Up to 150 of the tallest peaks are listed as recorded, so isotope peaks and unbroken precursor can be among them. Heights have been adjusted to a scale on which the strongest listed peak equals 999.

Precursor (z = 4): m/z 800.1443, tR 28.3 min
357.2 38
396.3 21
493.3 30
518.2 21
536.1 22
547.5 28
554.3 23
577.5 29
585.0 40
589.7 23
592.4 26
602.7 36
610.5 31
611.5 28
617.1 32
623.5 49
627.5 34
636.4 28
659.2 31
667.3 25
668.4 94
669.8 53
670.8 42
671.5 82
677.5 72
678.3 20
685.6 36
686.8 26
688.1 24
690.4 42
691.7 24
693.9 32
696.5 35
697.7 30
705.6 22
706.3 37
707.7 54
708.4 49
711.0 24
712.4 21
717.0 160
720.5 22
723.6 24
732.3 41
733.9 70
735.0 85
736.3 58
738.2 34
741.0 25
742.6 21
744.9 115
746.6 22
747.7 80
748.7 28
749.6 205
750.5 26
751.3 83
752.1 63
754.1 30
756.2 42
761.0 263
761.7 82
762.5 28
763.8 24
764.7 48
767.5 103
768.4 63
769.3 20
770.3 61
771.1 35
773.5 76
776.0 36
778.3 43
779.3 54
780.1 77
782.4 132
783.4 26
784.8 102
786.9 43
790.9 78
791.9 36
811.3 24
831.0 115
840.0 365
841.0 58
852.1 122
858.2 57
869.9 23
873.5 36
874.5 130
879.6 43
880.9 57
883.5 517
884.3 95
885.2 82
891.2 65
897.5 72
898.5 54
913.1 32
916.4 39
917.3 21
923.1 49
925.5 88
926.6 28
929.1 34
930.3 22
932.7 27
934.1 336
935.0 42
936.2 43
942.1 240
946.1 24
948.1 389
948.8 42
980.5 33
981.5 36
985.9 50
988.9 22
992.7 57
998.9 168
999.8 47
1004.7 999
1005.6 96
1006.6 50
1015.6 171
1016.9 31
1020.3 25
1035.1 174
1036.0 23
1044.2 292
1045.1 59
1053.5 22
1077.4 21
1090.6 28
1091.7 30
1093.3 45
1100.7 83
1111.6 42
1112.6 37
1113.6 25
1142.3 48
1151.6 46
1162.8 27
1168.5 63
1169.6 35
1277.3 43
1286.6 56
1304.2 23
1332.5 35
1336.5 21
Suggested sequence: SVGLGNVNGVTLGYTSGTGQGNASATKDGSHYK
Match probability: 99%
Next best: none
Formula: C134H213N41O50; Calculated monoisotopic mass: 3196.5385 Da; Precursor error: +3.0 ppm; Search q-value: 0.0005; Source protein: Lipoprotein LpqH (lpqH, P9WK61); Observed mass: 3196.548 Da; Order not fixed by the main ion series: S1-V2, G3-L4, G5-V10, G17-Q20, G21-K27, D28-K33
Peak labels:
ion	m/z
b_4	357.2
y_13^2+	668.4
y_6	706.3
b_15^2+	717.0
b_16-H2O^2+	751.3
y_17^2+	840.0
y_18-H2O^2+	874.5
y_18^2+	883.5
b_10	897.5
y_19^2+	934.1
y_29^3+	948.1
y_31^3+	1004.7
y_20^2+	1015.6
y_21-H2O^2+	1035.1
y_21^2+ or b_23-H2O^2+	1044.2
y_22^2+	1100.7
b_12	1111.6
b_12 13C	1112.6

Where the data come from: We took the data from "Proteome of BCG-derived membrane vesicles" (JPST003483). The sample material stems from Mycobacterium tuberculosis variant bovis BCG. Vesicle proteins (10 µg) separated by 12% SDS-PAGE, Coomassie stained, 4 gel pieces per lane excised, reduced, alkylated, trypsin in-gel digested; nanoLC-MS/MS on Orbitrap Velos Pro with Advance UHPLC. Sample details: strain: BCG; material: membrane vesicles; extract: SDS-PAGE in-gel tryptic digest. Enzyme: trypsin. Measurements were performed with LTQ Orbitrap Velos Pro as the instrument. Low-resolution MS/MS; allow 0.5 m/z on fragment masses.